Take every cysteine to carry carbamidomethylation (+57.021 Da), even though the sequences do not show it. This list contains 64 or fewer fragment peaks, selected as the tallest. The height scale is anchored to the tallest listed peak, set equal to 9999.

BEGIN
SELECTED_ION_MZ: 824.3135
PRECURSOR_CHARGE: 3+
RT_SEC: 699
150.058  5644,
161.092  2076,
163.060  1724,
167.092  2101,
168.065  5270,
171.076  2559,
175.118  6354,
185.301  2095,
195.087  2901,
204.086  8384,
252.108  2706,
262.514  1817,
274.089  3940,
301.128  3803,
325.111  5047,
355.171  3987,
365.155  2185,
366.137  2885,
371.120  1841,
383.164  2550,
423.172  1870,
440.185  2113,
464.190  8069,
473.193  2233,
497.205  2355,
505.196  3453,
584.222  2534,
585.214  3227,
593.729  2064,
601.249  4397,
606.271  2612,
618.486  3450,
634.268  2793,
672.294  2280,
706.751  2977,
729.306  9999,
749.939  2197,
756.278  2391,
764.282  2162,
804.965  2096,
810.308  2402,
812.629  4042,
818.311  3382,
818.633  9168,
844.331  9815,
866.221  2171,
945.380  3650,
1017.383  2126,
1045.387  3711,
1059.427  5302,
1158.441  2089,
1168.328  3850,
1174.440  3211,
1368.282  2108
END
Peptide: STGHGGHCTNCQDNTDGAHCER (confidence 99%)
Chemical formula: C91H139N37O39S3
Matched intensity: 60%
Bonds covered: 15 of 21
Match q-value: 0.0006
Order not shown by the fragments: S1-H4, C8-N10, C20-E21
Fragment ions: 161.092 (a2), 167.092 (int GH-CO), 171.076 (b2-H2O), 175.118 (y1), 195.087 (int GH), 252.108 (int GHG), 301.128 (y4++), 355.171 (a4), 365.155 (y6++), 383.164 (b4), 440.185 (b5), 464.190 (y3), 473.193 (y8++), 497.205 (b6), 505.196 (b10++), 584.222 (y4-NH3), 585.214 (b11++), 601.249 (y4), 606.271 (a7), 634.268 (b7), 672.294 (y5), 706.751 (b13++), 729.306 (y6), 818.311 (p-H2O+++), 818.633 (p-NH3+++), 844.331 (y7), 945.380 (y8), 1059.427 (y9), 1174.440 (y10)

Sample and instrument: Proteins digested either in solution (ISD) or by protein aggregation capture (PAC); optional plasma pretreatments coded SMSC and RPR; LC-MS/MS proteomics. Proteolytic enzyme: trypsin. These are HCD spectra.